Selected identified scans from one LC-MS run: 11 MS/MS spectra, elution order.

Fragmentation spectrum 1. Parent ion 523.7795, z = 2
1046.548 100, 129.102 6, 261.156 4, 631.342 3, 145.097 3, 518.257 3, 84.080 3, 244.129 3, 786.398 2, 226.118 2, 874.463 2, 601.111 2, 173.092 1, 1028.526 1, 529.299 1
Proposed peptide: TADKIAADNK
Confidence: very likely, 90%
Precursor mass error: +3.9 ppm
Cleavages seen: 4 of 9
Source protein: Immunoglobulin G-binding protein A (spa, P38507)
Assignments: p+ 1046.548, y1-H2O+ 129.102, y2+ 261.156, y6+ 631.342, a2+ 145.097, y5+ 518.257, Imm-K-NH3 84.080, y2-NH3+ 244.129, b8+ 786.398, y8+ 874.463, b2+ 173.092, b5+ 529.299

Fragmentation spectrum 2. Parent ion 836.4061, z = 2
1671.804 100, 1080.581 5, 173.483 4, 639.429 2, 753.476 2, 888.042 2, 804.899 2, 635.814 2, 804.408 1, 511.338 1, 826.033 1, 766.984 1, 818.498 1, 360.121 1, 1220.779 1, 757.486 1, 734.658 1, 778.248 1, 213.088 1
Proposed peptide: RQILKNPDDPDM(+15.99)VD
Confidence: very likely, 90%
Precursor mass error: +2.5 ppm
Cleavages seen: 4 of 13
Source protein: Filaggrin (FLG, P20930)
Assignments: p+ 1671.804, b9+ 1080.581, b5+ 639.429, b6+ 753.476, p-CH4SO++ 804.408, b4+ 511.338

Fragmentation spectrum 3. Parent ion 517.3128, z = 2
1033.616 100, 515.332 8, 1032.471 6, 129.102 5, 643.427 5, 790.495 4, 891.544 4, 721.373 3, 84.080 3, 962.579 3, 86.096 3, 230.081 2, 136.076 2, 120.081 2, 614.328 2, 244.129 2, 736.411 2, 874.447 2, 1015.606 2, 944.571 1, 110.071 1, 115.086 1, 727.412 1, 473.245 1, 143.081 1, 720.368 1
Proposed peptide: AATFKGIVRA
Confidence: near certain, 99%
Precursor mass error: +2.9 ppm
Cleavages seen: 6 of 9
Source protein: ATP-citrate synthase (ACLY, P53396)
Assignments: p+ 1033.616, y5+ 515.332, y6+ 643.427, y7+ 790.495, y8+ 891.544, Imm-K-NH3 84.080, y9+ 962.579, Imm-L/I 86.096, Imm-F 120.081, b3+ 244.129, b9+ 944.571, a2+ 115.086, b2+ 143.081

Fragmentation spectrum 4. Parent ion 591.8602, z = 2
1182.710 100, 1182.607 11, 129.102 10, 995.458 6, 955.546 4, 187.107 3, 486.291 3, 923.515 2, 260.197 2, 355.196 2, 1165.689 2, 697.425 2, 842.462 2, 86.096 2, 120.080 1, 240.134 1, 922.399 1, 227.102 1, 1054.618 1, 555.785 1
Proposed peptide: KVLEVQPEKL
Confidence: very likely, 90%
Precursor mass error: +3.3 ppm
Cleavages seen: 5 of 9
Source protein: Pumilio homolog 3 (PUM3, Q15397)
Assignments: p+ 1182.710, y8+ 955.546, y4+ 486.291, b8+ 923.515, y2+ 260.197, b6+ 697.425, y7+ 842.462, Imm-L/I 86.096, y9+ 1054.618

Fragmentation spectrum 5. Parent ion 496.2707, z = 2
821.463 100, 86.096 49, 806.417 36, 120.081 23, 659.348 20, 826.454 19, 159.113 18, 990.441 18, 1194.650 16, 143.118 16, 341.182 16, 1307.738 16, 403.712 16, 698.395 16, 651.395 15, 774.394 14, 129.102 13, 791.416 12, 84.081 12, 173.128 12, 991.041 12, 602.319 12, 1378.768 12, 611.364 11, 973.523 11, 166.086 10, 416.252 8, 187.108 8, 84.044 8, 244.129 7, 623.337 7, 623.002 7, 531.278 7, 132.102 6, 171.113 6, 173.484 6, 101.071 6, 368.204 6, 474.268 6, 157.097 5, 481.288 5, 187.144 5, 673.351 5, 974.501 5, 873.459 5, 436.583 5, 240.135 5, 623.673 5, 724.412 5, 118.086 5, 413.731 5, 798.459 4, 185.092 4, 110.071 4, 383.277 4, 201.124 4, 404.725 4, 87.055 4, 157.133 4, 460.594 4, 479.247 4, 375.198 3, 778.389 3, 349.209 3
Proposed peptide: RIIGGNSQF
Confidence: very likely, 90%
Precursor mass error: +2.2 ppm
Cleavages seen: 4 of 8
Source protein: Protocadherin Fat 4 (FAT4, Q6V0I7)
Assignments: Imm-L/I 86.096, Imm-F 120.081, b8+ 826.454, b7+ 698.395, b6+ 611.364, y1+ 166.086, Imm-Q-NH3 84.044, Imm-Q 101.071, b8++ 413.731, a8+ 798.459, b3+ 383.277, b8-H2O++ 404.725, Imm-N 87.055
Likely interfering peptide: SVFGQVERA [z=2] - b2+ 187.108, y3+ 375.198, y4+ 474.268, y6+ 659.348, y7+ 806.417

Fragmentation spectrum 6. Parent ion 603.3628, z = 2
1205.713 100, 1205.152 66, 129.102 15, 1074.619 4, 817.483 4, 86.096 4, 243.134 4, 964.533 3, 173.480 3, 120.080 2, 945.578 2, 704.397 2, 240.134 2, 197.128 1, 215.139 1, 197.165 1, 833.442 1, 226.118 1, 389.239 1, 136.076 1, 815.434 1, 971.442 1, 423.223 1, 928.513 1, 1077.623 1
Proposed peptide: KLLEGYLKEI
Confidence: very likely, 90%
Precursor mass error: +3.6 ppm
Cleavages seen: 6 of 9
Source protein: Cilia- and flagella-associated protein 36 (CFAP36, Q96G28)
Assignments: p+ 1205.713, b9+ 1074.619, b7+ 817.483, Imm-L/I 86.096, y2-H2O+ 243.134, y8+ 964.533, b8+ 945.578, b6+ 704.397, y7-H2O+ 833.442, y3+ 389.239, Imm-Y 136.076, y9+ 1077.623

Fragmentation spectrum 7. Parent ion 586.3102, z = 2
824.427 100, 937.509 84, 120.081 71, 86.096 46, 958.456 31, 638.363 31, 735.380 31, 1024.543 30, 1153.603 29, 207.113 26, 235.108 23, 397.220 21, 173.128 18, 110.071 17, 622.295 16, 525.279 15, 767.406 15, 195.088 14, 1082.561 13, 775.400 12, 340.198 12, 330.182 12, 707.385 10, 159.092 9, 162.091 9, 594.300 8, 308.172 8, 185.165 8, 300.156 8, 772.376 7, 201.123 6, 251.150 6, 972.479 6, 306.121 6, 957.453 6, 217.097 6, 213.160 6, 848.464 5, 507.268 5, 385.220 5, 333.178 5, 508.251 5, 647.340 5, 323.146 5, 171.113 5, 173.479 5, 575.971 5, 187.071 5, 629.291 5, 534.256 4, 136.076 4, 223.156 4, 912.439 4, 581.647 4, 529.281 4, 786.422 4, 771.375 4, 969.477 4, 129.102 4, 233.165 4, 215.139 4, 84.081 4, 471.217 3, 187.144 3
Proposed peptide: FSLGELQGHLA
Confidence: near certain, 99%
Precursor mass error: +2.2 ppm
Cleavages seen: 10 of 10
Source protein: Nuclear factor 1 C-type (NFIC, P08651)
Assignments: y8+ 824.427, y9+ 937.509, Imm-F 120.081, Imm-L/I 86.096, y6+ 638.363, y10+ 1024.543, a2+ 207.113, b2+ 235.108, y4+ 397.220, SL-CO internal 173.128, Imm-H 110.071, y5+ 525.279, y7+ 767.406, GH internal 195.088, b10+ 1082.561, b7+ 775.400, y3+ 340.198, b3-H2O+ 330.182, GHL internal 308.172, LGE internal 300.156, SL internal 201.123, HL internal 251.150, b2-H2O+ 217.097, y5-NH3+ 508.251, b6+ 647.340, QGH internal 323.146, LG internal 171.113, GE internal 187.071, b5+ 534.256, HL-CO internal 223.156, b9+ 969.477

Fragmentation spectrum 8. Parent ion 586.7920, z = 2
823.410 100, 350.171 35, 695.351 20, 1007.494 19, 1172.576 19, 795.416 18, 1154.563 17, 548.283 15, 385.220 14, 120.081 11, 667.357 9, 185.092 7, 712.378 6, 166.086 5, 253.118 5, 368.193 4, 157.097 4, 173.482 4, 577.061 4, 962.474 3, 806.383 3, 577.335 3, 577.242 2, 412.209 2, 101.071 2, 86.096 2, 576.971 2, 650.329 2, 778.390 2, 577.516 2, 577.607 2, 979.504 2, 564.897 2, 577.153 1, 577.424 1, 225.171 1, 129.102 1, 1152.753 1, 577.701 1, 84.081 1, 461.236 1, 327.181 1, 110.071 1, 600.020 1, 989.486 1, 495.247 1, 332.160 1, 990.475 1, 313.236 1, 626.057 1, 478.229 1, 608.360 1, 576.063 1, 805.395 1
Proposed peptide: RLDYFQPSF
Confidence: near certain, 99%
Precursor mass error: +2.8 ppm
Cleavages seen: 6 of 8
Source protein: Bridging integrator 3 (BIN3, Q9NQY0)
Assignments: b6+ 823.410, y3+ 350.171, b5+ 695.351, b8+ 1007.494, p+ 1172.576, a6+ 795.416, b4+ 548.283, b3+ 385.220, Imm-F 120.081, a5+ 667.357, PS internal 185.092, y1+ 166.086, y2+ 253.118, b3-NH3+ 368.193, PS-CO internal 157.097, b6-NH3+ 806.383, b6++ 412.209, Imm-Q 101.071, Imm-L/I 86.096, a8+ 979.504, b8-H2O+ 989.486, b8-H2O++ 495.247, y3-H2O+ 332.160, b8-NH3+ 990.475, y4+ 478.229, b6-H2O+ 805.395

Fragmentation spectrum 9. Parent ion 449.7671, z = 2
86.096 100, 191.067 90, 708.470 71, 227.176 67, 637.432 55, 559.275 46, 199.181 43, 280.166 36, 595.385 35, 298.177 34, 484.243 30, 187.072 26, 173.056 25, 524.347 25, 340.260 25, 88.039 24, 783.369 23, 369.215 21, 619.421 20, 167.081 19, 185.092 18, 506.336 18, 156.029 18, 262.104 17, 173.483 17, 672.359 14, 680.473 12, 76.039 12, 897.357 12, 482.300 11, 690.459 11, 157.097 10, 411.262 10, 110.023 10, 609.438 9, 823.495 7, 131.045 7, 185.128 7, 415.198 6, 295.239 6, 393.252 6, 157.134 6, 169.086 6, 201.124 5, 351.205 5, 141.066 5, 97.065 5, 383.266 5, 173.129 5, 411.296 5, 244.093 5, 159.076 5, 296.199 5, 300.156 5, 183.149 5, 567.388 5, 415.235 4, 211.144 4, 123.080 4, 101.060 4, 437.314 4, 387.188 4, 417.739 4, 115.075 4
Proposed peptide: LLLPSLADG
Confidence: near certain, 99%
Precursor mass error: +2.8 ppm
Cleavages seen: 7 of 8
Source protein: Tartrate-resistant acid phosphatase type 5 (ACP5, P13686)
Assignments: Imm-L/I 86.096, y2+ 191.067, b7+ 708.470, b2+ 227.176, b6+ 637.432, y6+ 559.275, a2+ 199.181, LPS-H2O internal 280.166, LPS internal 298.177, PSLAD internal 484.243, AD internal 187.072, y2-H2O+ 173.056, b5+ 524.347, b3+ 340.260, Imm-D 88.039, PSLA internal 369.215, b6-H2O+ 619.421, PS-H2O internal 167.081, PS internal 185.092, b5-H2O+ 506.336, y3+ 262.104, y7+ 672.359, a7+ 680.473, y1+ 76.039, b7-H2O+ 690.459, PS-CO internal 157.097, LLPS internal 411.262, a6+ 609.438, b8+ 823.495, LA internal 185.128, LA-CO internal 157.134, SL internal 201.124, SL-CO internal 173.129, y3-H2O+ 244.093, AD-CO internal 159.076, LAD internal 300.156, LP-CO internal 183.149, LP internal 211.144, b4+ 437.314, SLAD internal 387.188

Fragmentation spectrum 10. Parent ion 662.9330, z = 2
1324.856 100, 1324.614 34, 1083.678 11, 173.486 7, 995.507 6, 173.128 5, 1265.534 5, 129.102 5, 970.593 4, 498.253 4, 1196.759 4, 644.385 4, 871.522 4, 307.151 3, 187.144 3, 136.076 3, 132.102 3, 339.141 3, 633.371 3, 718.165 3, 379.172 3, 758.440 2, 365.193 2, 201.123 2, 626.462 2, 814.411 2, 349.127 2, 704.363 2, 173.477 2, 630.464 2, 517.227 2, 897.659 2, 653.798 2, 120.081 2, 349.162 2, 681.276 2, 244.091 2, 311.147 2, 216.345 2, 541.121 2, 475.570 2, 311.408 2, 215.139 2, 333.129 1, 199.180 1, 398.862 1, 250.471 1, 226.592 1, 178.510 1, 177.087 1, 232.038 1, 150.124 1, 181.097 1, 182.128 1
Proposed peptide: KLIVLDRLIEL
Confidence: very likely, 90%
Precursor mass error: +1.9 ppm
Cleavages seen: 6 of 10
Source protein: Coatomer subunit beta (COPB1, P53618)
Assignments: p+ 1324.856, y9+ 1083.678, y8+ 970.593, y10+ 1196.759, y7+ 871.522, y1+ 132.102, y6+ 758.440

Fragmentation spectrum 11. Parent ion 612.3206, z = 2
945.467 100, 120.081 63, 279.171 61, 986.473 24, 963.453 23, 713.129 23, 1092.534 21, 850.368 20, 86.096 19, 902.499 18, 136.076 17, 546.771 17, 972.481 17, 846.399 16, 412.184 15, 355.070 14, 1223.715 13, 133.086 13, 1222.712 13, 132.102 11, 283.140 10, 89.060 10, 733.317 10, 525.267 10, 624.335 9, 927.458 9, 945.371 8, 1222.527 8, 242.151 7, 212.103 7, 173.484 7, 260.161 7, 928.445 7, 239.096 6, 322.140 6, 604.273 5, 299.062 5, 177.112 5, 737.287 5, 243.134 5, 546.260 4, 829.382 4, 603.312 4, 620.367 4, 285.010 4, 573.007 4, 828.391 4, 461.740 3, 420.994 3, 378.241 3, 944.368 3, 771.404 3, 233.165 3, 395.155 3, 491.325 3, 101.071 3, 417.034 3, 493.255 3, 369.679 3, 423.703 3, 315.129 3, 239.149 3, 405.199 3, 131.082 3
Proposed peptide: SAYPNAELVFL
Confidence: near certain, 99%
Precursor mass error: +2.7 ppm
Cleavages seen: 6 of 10
Source protein: Phosphatidylinositol-3-phosphate phosphatase MTMR1 (MTMR1, Q13613)
Assignments: b9+ 945.467, Imm-F 120.081, y2+ 279.171, b10+ 1092.534, Imm-L/I 86.096, y8+ 902.499, Imm-Y 136.076, b8+ 846.399, PNAE internal 412.184, y1+ 132.102, PNA internal 283.140, b7+ 733.317, PNAEL internal 525.267, PNAELV internal 624.335, b9-H2O+ 927.458, PN internal 212.103, b9-NH3+ 928.445, b3+ 322.140, b6+ 604.273, EL internal 243.134, b8-NH3+ 829.382, p-H2O++ 603.312, y5+ 620.367, b8-H2O+ 828.391, y3+ 378.241, y4+ 491.325, NAE internal 315.129, a2+ 131.082

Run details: Source species: Homo sapiens. The sample: run type: fraction series; strain: SK-N-MC expressing HLA-A*02:01; material: cells; health: Ewing sarcoma; treatment: untreated; extract: HLA class I peptides (bb7.2 immunoprecipitation); fraction: 7. Data were acquired on peptides that had not been treated with a protease. For these measurements the instrument was Orbitrap Fusion.